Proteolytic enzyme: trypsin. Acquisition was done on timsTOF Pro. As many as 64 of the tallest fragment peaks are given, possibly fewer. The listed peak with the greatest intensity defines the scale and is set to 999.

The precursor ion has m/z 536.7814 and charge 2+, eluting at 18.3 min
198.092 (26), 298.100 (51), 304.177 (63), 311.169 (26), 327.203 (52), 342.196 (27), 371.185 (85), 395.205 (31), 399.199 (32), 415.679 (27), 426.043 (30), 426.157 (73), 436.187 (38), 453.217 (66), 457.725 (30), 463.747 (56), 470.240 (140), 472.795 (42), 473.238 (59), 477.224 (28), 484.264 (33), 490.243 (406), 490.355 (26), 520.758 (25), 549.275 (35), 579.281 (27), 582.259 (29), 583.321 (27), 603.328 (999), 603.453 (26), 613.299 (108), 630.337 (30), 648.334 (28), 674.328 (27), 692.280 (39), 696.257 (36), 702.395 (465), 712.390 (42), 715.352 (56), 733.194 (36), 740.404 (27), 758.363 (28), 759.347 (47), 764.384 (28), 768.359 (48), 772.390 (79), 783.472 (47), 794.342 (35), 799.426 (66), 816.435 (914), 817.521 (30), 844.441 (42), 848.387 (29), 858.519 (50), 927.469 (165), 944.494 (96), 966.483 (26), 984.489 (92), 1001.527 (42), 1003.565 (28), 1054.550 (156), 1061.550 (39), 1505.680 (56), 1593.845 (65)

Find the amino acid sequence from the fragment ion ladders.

Precursor at m/z 536.7814 and 2+, hence neutral mass 1071.548 Da.

Stepping through the y ions from the C-terminus, beginning from water plus a proton (19.018):
y 490.243: +471.225 = a gap, left open
y 603.328: +113.085 = L/I
y 702.395: +99.067 = V
y 816.435: +114.040 = N
y 944.494: +128.059 = Q
y 1001.527: +57.033 = G
Last y ion to whole peptide (MH+): 71.03 = A

From the N-terminus, the b series, with one proton (1.007) as its origin:
b 470.240: +469.233 = a gap, left open
b 583.321: +113.081 = L/I
Between the last b ion and the whole peptide (MH+ - H2O): 471.22 = a gap, left open

Putting the steps together: AGQNVL[471.225]. This is not a full sequence. L is written for L/I.

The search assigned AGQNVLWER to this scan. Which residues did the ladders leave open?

The gap of 471.225 is WER, calculated 471.223.
Calculated mass 1071.546 Da; observed 1071.548 Da.

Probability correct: 0.99
Peak identities: y3 490.24, y4 603.33, y5 702.40, y6 816.44, y7 944.49, y8 1001.53, b5 470.24, b6 583.32, y7-NH3 927.47, y7-H2O²⁺ 463.75, y8-NH3 984.49, b5-NH3 453.22, internal NVL 327.20, internal GQNV 399.20